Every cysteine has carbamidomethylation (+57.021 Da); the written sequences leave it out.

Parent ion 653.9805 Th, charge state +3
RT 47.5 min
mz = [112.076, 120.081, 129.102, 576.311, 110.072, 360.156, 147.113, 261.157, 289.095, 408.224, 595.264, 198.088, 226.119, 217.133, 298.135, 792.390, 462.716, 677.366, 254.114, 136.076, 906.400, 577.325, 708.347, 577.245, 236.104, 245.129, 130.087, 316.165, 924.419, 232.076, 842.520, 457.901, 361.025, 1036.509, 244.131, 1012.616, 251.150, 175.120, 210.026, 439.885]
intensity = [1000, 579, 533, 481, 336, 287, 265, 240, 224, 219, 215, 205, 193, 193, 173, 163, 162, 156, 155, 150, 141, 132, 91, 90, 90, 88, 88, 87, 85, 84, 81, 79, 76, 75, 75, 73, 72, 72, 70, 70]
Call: (ac)-PNFGHLTDPFDTPAFNK (firm)
Mods: acetylation on the N-terminus | Elemental formula: C91H126N22O27 | Explained intensity: 80% | Cleavages seen: 10 of 16 | Taxon: Homo sapiens | Order not shown by the fragments: P1-N2, F3-H5, T7-D8, P9-F10, P13-A14
Annotated peaks: y1 147.113 | y2 261.157 | y3 408.224 | y5 576.311 | y6 677.366 | y7 792.390 | y9 1036.509 | b2 254.114 | b5 595.264 | b5^2+ 298.135 | b6 708.347 | b8 924.419 | b8^2+ 462.716 | y1-H2O 129.102 | y1-NH3 130.087 | y2-NH3 244.131 | b2-H2O 236.104 | a1 112.076 | a2 226.119 | int(PF-CO) 217.133 | int(PF) 245.129 | int(HL) 251.150 | int(PAF) 316.165 | int(DPF) 360.156 | H immonium 110.072 | F immonium 120.081

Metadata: The analysed material came from Homo sapiens. Conditions of this sample: material: ejaculated spermatozoa. The peptides result from digestion with trypsin. The technique used to fragment the peptides was HCD.